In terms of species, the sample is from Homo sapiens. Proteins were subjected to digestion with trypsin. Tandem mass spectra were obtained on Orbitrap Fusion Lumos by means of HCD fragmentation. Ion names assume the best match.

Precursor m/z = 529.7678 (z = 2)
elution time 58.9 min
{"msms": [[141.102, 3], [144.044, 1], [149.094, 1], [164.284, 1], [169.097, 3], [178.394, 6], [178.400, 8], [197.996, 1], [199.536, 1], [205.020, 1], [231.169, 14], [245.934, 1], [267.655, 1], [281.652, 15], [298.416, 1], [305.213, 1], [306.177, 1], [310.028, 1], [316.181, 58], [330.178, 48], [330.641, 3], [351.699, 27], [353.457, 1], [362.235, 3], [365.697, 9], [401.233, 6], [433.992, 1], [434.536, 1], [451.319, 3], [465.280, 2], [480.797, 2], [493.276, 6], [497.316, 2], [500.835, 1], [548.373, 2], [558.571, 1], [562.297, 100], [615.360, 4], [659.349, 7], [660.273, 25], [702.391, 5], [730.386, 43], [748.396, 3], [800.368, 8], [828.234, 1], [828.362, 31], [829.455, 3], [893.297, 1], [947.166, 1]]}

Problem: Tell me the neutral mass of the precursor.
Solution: The expression (m/z − 1.00728) × 2 evaluates to 1057.521 Da.

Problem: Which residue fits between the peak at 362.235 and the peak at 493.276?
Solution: Between the peaks lies a gap of 131.041, matching methionine (M), for which the residue mass is 131.040.

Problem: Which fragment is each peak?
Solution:
141.102  internal PA-CO
169.097  internal PA
231.169  y2+
305.213  intact tag
362.235  b1+
465.280  a2+
493.276  b2+
562.297  b3-H3PO4+
659.349  b4-H3PO4+
660.273  b3+
730.386  b5-H3PO4+
800.368  a5+
828.362  b5+
829.455  b6-H3PO4+

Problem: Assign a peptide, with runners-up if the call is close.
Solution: [+304.2071]-GMS[+79.9663]PAVL
Probability correct: 99%

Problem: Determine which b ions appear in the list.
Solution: b1, b2, b3 and b5.

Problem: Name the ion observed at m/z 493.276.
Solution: Assignment for m/z 493.276: b2+, i.e. the first 2 residues (GM), charge 1+.

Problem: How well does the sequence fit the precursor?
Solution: The theoretical value, m/z 529.7675, yields a relative error of +0.6 ppm.

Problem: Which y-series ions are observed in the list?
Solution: y2.